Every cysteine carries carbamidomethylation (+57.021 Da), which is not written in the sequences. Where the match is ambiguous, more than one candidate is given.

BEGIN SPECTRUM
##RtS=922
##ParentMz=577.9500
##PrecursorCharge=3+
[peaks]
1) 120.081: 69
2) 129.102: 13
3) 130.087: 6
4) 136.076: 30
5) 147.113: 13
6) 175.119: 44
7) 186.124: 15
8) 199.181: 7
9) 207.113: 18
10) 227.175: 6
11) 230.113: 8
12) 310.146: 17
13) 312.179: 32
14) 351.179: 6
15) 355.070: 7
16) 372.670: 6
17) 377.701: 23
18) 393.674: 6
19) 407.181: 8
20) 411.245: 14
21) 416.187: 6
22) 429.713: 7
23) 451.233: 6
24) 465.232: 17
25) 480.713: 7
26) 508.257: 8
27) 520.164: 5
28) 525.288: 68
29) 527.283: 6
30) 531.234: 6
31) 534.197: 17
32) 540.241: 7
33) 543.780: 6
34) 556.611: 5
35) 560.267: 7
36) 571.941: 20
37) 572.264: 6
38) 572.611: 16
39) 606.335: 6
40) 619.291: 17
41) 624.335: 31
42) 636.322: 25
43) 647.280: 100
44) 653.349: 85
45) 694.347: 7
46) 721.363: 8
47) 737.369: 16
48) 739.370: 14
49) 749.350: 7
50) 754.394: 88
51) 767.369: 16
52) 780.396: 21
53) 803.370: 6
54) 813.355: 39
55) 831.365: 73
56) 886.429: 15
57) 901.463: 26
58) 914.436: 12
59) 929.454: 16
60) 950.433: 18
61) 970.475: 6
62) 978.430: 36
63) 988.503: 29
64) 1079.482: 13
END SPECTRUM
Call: M[+15.9949]DRDLPSFTQNVHR
Confidence in the match: fairly high
Mods: oxidation on M1; Formula: C72H114N24O24S; Calculated mass: 1730.8159 Da; Matched intensity: 73%; Backbone bonds with an ion: 10 of 13; Protein's organism: Homo sapiens; Neutral mass: 1730.828 Da; Residues whose order the peaks leave open: M1-D4
Labelled peaks: 647.280 = b(5); 754.394 = y(6); 653.349 = y(5); 831.365 = b(7); 120.081 = immonium F; 525.288 = y(4); 175.119 = y(1); 813.355 = b(7)-H2O; 978.430 = b(8); 312.179 = y(2); 988.503 = y(8); 901.463 = y(7); 636.322 = y(5)-NH3; 377.701 = y(6)++; 571.941 = parent-H2O+++; 950.433 = a(8); 534.197 = b(4); 767.369 = b(7)-CH4SO; 737.369 = y(6)-NH3; 411.245 = y(3); 1079.482 = b(9); 914.436 = b(8)-CH4SO; 508.257 = y(4)-NH3; 407.181 = b(7)-H2O++; 230.113 = internal-TQ; 480.713 = b(8)-H2O++; 540.241 = b(9)++; 416.187 = b(7)++; 970.475 = y(8)-H2O; 372.670 = b(6)++; 351.179 = internal-NVH; 531.234 = b(9)-H2O++; 572.264 = parent-NH3+++; 803.370 = a(7); 451.233 = y(7)++; 556.611 = parent-CH4SO+++

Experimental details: Organism: Homo sapiens. Sample details: run type: fraction series; strain: HEK293; material: cells; fraction: 15. Digestion: trypsin. Fragmentation | HCD.